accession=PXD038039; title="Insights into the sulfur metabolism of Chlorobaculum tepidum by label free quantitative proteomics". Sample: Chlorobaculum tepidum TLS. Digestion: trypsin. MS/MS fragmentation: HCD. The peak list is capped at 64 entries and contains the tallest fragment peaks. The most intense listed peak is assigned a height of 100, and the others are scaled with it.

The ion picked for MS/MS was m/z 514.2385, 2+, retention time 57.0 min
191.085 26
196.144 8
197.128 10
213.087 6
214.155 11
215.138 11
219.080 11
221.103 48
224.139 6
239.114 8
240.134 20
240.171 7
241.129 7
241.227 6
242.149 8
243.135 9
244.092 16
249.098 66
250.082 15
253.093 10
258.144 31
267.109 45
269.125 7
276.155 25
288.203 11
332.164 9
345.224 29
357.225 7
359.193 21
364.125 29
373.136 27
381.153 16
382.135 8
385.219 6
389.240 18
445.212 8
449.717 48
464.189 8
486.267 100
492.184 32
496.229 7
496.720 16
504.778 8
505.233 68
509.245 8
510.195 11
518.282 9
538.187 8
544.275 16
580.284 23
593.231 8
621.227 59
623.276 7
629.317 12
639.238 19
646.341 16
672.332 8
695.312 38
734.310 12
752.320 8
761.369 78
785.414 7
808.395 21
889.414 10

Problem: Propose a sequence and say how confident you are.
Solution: EHDQELEK (prob. 99%)

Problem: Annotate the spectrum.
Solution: internal EL-CO at 215.138, a2 at 239.114, internal EL at 243.135, internal DQ at 244.092, b2-H2O at 249.098, internal HD at 253.093, y2-H2O at 258.144, b2 at 267.109, y2 at 276.155, b3-H2O at 364.125, internal DQE at 373.136, internal HDQ at 381.153, b3 at 382.135, y3 at 389.240, y7^2 at 449.717, b4-H2O at 492.184, prec-H2O^2 at 505.233, b4 at 510.195, y4 at 518.282, b5-H2O at 621.227, y5-NH3 at 629.317, b5 at 639.238, y5 at 646.341, b6-H2O at 734.310, b6 at 752.320, y6 at 761.369